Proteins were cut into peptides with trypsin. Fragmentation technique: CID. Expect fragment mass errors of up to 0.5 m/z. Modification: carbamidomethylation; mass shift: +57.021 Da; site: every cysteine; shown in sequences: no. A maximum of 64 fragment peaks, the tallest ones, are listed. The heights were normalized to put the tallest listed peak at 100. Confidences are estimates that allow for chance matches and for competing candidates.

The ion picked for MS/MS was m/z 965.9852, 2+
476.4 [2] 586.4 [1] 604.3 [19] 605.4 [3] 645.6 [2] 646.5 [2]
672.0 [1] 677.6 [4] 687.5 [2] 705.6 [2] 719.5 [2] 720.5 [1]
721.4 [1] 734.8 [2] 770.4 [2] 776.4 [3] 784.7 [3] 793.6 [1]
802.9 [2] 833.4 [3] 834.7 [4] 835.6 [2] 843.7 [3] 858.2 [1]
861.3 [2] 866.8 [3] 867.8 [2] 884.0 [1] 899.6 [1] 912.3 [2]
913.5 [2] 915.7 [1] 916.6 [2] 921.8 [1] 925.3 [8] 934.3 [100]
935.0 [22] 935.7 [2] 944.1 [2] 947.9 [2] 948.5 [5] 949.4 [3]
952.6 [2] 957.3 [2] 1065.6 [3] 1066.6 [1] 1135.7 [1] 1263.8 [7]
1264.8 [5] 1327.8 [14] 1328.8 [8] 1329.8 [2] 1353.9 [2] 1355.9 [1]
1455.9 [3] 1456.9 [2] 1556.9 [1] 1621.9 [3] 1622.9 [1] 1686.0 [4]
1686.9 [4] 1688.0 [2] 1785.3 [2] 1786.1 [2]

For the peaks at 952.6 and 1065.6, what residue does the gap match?
That is a gap of 113.0, so it matches leucine or isoleucine (L/I) (residue mass 113.1).

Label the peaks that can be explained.
719.5,y7
677.6,y12^2
952.6,b8
1065.6,b9
1327.8,b11
1455.9,b13
1686.0,b15
843.7,b15^2
935.7,b8-NH3
604.3,y6 or y11^2
720.5,y7 M+1
1066.6,b9 M+1
1328.8,b11 M+1
1456.9,b13 M+1
1686.9,b15 M+1

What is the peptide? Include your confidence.
VVTYDFARLM(ox)DGATEVK - almost certain

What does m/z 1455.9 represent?
m/z 1455.9, ion b13, the first 13 residues (VVTYDFARLMDGA), charge 1+.

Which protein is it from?
Isocitrate dehydrogenase [NADP] (icd, P39126), residues 394 to 410.

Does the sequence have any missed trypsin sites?
Cleavage did not occur after R8; the total is 1.